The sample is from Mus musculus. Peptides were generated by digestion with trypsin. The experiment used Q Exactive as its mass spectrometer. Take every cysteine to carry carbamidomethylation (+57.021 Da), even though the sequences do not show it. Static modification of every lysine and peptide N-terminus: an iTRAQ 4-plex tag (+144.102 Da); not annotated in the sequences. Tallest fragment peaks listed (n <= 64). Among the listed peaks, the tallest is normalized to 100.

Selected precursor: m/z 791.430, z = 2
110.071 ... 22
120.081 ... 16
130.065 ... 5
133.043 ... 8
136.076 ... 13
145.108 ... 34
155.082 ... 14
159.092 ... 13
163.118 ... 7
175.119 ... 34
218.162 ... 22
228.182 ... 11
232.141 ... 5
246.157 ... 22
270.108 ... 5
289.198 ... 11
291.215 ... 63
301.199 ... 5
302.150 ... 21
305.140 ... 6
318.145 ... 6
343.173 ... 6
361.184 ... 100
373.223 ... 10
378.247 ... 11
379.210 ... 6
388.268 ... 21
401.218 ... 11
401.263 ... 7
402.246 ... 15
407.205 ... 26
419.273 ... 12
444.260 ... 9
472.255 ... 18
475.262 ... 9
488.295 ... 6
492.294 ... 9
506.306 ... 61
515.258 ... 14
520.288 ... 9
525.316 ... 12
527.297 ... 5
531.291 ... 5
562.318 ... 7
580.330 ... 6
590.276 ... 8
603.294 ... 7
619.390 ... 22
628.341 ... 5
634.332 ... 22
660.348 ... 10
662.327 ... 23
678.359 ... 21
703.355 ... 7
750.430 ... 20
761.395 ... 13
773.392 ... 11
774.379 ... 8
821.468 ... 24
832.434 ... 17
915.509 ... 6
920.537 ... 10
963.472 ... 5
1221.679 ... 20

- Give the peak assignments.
  y1+ (291.215), y2+ (419.273), y3+ (506.306), y4+ (619.390), y5+ (750.430), y6+ (821.468), y7+ (920.537), y10+ (1221.679), b1+ (246.157), b2+ (361.184), b4+ (515.258), b5+ (662.327), b6+ (761.395), b7+ (832.434), b8+ (963.472), y2-H2O+ (401.263), y2-NH3+ (402.246), y3-H2O+ (488.295), y11-NH3++ (660.348), b2-H2O+ (343.173), a1+ (218.162), a5+ (634.332), internal-PG (155.082), internal-DPG (270.108), internal-PGF (302.150), internal-PGFV (401.218), internal-PGFVA (472.255), internal-PGFVAM (603.294), imm F (120.081), whole tag (145.108)

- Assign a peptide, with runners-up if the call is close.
    TDPGFVAMISQK - 99%

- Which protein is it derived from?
  Bactericidal permeability-increasing protein (Bpi, Q67E05), residues 28 to 39.

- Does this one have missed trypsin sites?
  Zero.